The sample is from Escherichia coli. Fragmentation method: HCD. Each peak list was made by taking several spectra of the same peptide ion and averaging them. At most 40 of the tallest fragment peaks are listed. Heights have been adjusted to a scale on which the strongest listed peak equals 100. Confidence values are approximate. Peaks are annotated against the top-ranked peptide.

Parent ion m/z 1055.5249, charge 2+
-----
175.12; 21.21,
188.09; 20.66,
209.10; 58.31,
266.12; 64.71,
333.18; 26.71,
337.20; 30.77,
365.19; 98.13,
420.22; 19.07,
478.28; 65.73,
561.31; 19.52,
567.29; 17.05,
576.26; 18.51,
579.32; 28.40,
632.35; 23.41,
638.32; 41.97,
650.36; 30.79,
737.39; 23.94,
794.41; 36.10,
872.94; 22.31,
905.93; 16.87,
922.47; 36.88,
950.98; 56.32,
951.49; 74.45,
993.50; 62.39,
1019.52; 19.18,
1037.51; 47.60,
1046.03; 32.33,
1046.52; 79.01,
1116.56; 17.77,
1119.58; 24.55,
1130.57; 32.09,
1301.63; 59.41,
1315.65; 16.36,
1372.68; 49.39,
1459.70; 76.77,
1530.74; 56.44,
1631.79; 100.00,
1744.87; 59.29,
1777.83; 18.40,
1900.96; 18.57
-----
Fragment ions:
b4 365.19
p-H2O 2+ 1046.52
b5 478.28
b3 266.12
y10 993.50
b2 209.10
y6 638.32
y9 922.47
y8 794.41
y11 1130.57
b7 650.36
a4 337.20
b6 579.32
b8 737.39
b7-H2O 632.35
y1 175.12
b6-H2O 561.31
y4 420.22
y5 567.29
Peptide: AHGVITASAGN(+0.98)HAQGVAFSSAR
Certainty: firm, 99%
Modified residues: deamidation on N11
Calculated monoisotopic mass: 2109.0352 Da
Bond coverage: 15 of 21
Source protein: L-threonine dehydratase biosynthetic IlvA (ilvA, P04968)
Location: 79-100
Protein's organism: Escherichia coli
Residues whose order the peaks leave open: A1-H2, A9-N11, G15-V16, S19-A21